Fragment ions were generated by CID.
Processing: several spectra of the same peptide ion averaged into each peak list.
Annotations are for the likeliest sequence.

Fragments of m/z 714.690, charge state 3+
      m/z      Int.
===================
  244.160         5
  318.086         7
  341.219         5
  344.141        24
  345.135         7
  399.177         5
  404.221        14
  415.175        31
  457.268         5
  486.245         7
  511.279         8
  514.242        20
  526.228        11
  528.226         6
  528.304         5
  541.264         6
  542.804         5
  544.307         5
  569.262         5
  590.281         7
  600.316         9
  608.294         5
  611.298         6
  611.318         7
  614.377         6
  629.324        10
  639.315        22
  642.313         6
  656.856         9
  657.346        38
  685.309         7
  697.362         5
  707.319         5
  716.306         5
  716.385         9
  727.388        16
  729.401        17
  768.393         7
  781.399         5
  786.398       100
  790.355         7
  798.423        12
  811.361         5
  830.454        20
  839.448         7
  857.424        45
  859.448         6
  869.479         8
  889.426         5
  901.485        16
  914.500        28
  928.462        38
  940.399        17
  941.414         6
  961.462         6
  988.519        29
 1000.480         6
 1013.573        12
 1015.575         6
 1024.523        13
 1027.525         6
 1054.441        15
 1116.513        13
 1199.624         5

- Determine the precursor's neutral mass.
  The m/z less the proton mass (1.00728), all multiplied by 3, is 2141.048 Da.

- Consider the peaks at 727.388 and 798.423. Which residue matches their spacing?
  Spacing 71.035 -> alanine (A), residue mass 71.037.

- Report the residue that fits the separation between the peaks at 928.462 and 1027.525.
  Delta = 99.063; match: valine (V) (residue mass 99.068).

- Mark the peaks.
  244.160 [y2]; 457.268 [y5]; 528.304 [y6]; 657.346 [y7]; 786.398 [y8]; 857.424 [y9]; 928.462 [y10]; 1027.525 [y11]; 727.388 [b7]; 798.423 [b8]; 1000.480 [b10]; 511.279 [y6-NH3]; 611.298 [b6-NH3]; 781.399 [b8-NH3]; 318.086 [internal SDD]; 345.135 [internal TNE]

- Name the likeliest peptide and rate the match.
    VALTNEVASDDVAAEEAAAAPK	very strong, 99%

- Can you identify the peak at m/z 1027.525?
  The peak at m/z 1027.525 is the ion y11, which here means the last 11 residues (VAAEEAAAAPK), charge 1+.

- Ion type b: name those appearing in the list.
  b7, b8 and b10.

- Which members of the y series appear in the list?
  y2, y5, y6, y7, y8, y9, y10 and y11.